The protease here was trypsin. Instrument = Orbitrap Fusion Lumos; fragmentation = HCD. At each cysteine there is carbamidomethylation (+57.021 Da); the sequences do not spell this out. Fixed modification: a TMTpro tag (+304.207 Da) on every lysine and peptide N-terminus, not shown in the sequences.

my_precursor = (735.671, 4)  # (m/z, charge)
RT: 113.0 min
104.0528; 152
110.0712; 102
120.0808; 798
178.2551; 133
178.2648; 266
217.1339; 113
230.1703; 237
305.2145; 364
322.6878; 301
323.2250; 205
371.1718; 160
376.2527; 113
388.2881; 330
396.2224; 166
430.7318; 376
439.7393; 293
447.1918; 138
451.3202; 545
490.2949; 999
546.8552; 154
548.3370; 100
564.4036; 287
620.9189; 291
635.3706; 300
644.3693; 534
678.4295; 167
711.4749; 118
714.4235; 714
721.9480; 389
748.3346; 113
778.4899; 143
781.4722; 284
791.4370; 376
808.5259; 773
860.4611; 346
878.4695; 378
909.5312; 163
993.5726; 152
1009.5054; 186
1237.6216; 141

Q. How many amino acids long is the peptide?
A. Number of residues: 18.

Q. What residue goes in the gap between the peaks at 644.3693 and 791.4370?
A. The difference is 147.0677, which corresponds to phenylalanine (F), residue mass 147.0684.

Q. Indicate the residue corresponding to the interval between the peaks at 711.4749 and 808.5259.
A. Here the gap is 97.0510, a match for proline (P) with its residue mass of 97.0528.

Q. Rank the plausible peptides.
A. ANPGFSMLDFLSDKPFIK, confident, 99%

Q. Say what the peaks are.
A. Imm-M = 104.0528, Imm-F = 120.0808, intact tag = 305.2145, b1 = 376.2527, int SMLD = 447.1918, y1 = 451.3202, b2 = 490.2949, int DK = 548.3370, y2 = 564.4036, y5^2 = 620.9189, int SDK = 635.3706, b4 = 644.3693, y6^2 = 678.4295, y3 = 711.4749, y7^2 = 721.9480, y8^2 = 778.4899, b5 = 791.4370, y4 = 808.5259, b6-H2O = 860.4611, b6 = 878.4695, y10^2 = 909.5312, b7 = 1009.5054, b9 = 1237.6216

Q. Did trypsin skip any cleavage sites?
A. No missed sites.

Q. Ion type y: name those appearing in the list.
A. y1, y2, y3, y4, y5, y6, y7, y8 and y10.

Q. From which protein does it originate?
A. Adipocyte plasma membrane-associated protein (Apmap, Q9D7N9), residues 324 to 341.